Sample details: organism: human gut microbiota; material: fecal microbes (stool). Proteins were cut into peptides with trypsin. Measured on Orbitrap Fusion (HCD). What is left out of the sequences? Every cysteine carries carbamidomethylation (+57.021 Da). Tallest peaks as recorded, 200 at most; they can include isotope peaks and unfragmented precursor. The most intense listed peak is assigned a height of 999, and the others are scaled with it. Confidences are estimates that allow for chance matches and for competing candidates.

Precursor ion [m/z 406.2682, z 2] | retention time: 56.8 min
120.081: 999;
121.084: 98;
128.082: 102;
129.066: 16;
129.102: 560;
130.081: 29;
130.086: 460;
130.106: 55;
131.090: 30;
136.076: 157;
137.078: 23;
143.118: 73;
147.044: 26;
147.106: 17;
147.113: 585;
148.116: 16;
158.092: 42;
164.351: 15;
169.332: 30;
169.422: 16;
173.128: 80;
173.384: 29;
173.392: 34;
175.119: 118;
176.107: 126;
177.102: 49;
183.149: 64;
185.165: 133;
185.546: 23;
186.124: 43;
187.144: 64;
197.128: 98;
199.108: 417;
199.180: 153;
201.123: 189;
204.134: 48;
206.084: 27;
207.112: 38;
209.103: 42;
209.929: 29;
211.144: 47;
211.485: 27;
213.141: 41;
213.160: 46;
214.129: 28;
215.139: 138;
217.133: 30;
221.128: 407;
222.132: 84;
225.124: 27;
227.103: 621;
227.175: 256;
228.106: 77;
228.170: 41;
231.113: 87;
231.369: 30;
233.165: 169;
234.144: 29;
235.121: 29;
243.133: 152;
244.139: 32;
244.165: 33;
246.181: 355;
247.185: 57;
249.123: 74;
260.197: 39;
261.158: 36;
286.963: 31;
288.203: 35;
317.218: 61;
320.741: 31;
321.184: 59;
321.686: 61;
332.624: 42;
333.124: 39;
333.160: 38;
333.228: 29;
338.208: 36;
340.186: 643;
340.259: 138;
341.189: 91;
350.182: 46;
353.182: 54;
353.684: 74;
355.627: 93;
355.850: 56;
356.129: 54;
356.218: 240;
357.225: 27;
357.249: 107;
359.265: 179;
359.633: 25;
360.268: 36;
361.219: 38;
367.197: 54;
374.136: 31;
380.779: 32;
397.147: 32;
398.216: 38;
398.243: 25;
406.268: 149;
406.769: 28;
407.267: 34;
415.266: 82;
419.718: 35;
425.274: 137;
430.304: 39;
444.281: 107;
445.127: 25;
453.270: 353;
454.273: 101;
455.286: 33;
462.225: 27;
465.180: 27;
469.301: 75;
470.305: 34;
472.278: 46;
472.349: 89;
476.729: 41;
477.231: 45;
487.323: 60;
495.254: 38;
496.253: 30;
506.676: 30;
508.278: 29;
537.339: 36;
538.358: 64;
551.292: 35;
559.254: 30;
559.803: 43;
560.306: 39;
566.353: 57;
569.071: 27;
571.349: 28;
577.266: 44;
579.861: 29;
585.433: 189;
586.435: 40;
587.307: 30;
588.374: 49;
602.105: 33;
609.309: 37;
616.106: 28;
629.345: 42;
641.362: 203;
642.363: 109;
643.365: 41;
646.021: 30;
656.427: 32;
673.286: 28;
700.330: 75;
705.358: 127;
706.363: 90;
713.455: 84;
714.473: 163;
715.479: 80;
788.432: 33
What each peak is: 147.113 (y1 +K), 246.181 (y2 +V), 359.265 (y3 +I), 472.349 (y4 +I), 585.433 (y5 +I), 714.473 (y6 +E), 227.103 (b2 +PE), 340.186 (b3 +I), 453.270 (b4 +I), 566.353 (b5 +I), 129.102 (y1-H2O), 130.086 (y1-NH3), 228.170 (y2-H2O), 199.108 (a2), 425.274 (a4), 538.358 (a5), 406.268 (prec^2+), 338.208 (internal-EII-H2O), 340.259 (internal-III), 356.218 (internal-EII), 469.301 (internal-EIII), 130.106 (y1-H2O M+1), 131.090 (y1-NH3 M+1), 148.116 (y1 M+1), 228.106 (b2 M+1), 247.185 (y2 M+1), 341.189 (b3 M+1), 360.268 (y3 M+1), 406.769 (prec^2+ M+1), 454.273 (b4 M+1), 470.305 (internal-EIII M+1), 586.435 (y5 M+1), 715.479 (y6 M+1)
Top candidate: PEIIIVK
Match probability: 0.98
Molecular formula: C39H70N8O10 | Calculated monoisotopic mass: 810.5215 Da | Precursor error: +0.4 ppm | Matched intensity: 43% | Bond coverage: 6 of 6 | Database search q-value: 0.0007